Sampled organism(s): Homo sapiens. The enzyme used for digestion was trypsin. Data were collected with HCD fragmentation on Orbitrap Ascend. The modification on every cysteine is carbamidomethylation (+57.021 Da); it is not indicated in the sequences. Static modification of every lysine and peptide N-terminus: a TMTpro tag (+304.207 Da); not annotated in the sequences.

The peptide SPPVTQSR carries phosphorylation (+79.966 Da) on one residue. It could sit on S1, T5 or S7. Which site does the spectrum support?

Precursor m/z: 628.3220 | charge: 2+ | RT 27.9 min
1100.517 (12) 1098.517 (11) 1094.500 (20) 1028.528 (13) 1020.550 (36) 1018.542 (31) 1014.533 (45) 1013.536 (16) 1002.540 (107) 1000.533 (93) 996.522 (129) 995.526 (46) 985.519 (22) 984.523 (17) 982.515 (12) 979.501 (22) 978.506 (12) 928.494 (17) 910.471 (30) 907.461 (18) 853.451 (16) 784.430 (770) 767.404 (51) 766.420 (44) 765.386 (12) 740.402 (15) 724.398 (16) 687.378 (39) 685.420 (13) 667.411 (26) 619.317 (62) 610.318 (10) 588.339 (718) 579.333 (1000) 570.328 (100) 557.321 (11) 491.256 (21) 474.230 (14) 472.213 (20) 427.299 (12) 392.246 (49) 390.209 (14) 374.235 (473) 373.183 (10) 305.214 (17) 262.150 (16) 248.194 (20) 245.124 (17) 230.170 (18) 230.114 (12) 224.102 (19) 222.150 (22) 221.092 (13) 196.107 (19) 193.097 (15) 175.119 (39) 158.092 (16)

Ion evidence (y4 at 491.256, y6 at 687.378 and y7 at 784.430) fits S1, not T5. Putting the modification on S1 matches y4 at 491.256, y6 at 687.378 and y7 at 784.430; putting it on S7 does not. S(ph)PPVTQSR, modified at S1.

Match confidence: very strong
Peak assignments: 158.092 [y1-NH3] | 175.119 [y1] | 230.114 [TQ internal] | 245.124 [y2-NH3] | 262.150 [y2] | 305.214 [intact tag] | 373.183 [y3-NH3] | 390.209 [y3] | 472.213 [b1] | 474.230 [y4-NH3] | 491.256 [y4] | 579.333 [prec-H3PO4^2] | 610.318 [PPVTQS internal] | 619.317 [prec-H2O^2] | 667.411 [b4-H3PO4] | 687.378 [y6] | 765.386 [b4] | 766.420 [y7-H2O] | 767.404 [y7-NH3] | 784.430 [y7]